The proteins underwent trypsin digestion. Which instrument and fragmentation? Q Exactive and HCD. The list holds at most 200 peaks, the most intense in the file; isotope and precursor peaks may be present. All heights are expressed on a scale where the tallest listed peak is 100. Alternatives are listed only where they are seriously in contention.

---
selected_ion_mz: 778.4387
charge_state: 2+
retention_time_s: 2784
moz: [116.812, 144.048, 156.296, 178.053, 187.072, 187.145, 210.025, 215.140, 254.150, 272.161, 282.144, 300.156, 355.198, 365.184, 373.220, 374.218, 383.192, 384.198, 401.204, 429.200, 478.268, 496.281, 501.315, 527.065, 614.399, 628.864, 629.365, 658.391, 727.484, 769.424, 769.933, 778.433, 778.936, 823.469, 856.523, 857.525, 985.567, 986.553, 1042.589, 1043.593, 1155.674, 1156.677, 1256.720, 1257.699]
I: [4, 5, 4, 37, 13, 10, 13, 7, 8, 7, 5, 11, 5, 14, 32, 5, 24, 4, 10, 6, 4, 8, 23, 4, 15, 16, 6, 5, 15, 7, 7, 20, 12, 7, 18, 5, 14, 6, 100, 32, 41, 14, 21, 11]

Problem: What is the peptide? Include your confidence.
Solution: EGLTLGEELIKPTR
How sure: secure

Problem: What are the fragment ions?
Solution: 187.072 b2, 187.145 int LT-CO, 215.140 int LT, 272.161 a3, 282.144 b3-H2O, 300.156 b3, 373.220 y3, 383.192 b4-H2O, 384.198 b4-H2O M+1, 401.204 b4, 429.200 int LGEE, 496.281 b5-H2O, 501.315 y4, 614.399 y5, 628.864 y11++, 629.365 y11++ M+1, 727.484 y6, 778.433 parent++, 778.936 parent++ M+1, 856.523 y7, 857.525 y7 M+1, 985.567 y8, 1042.589 y9, 1043.593 y9 M+1, 1155.674 y10, 1156.677 y10 M+1, 1256.720 y11

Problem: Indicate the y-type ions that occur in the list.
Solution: y3, y4, y5, y6, y7, y8, y9, y10 and y11.